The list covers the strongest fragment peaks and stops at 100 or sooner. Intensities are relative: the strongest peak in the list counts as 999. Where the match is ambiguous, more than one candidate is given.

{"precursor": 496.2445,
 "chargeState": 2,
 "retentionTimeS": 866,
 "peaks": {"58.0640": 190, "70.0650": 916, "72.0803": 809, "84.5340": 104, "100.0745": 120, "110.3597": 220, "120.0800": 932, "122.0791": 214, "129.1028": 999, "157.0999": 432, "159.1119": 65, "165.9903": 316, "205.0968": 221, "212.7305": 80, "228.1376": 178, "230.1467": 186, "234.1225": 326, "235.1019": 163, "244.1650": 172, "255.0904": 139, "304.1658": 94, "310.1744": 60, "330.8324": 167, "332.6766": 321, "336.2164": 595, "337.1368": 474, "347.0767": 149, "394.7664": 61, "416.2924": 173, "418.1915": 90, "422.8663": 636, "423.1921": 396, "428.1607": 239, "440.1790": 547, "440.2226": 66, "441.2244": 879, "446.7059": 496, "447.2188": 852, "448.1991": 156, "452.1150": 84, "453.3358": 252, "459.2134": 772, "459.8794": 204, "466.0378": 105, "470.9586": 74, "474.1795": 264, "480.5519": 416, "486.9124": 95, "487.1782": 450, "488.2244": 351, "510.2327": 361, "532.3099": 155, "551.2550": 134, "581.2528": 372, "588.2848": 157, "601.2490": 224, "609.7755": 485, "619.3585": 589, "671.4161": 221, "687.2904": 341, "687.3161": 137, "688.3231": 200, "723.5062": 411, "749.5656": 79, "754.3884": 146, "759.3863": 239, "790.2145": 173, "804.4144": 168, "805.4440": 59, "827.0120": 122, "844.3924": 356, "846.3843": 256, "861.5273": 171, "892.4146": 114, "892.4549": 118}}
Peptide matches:
1. VGFHC(cam)FPK (prob. 98%)
Mods: carbamidomethylation on C5 | Formula: C47H66N12O10S | Calculated monoisotopic mass: 990.4746 Da | Mass error: -0.1 ppm | Share of listed intensity explained: 30% | Cleavages seen: 7 of 7
What each peak is:
mz,ion
244.1650,y2
688.3231,y5
892.4146,y7
446.7059,y7 2+
157.0999,b2
304.1658,b3
441.2244,b4
601.2490,b5
423.1921,b7 2+
129.1028,a2
70.0650,imm(P)
72.0803,imm(V)
120.0800,imm(F)

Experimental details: The proteins had been digested by trypsin. Which fragmentation method? CID.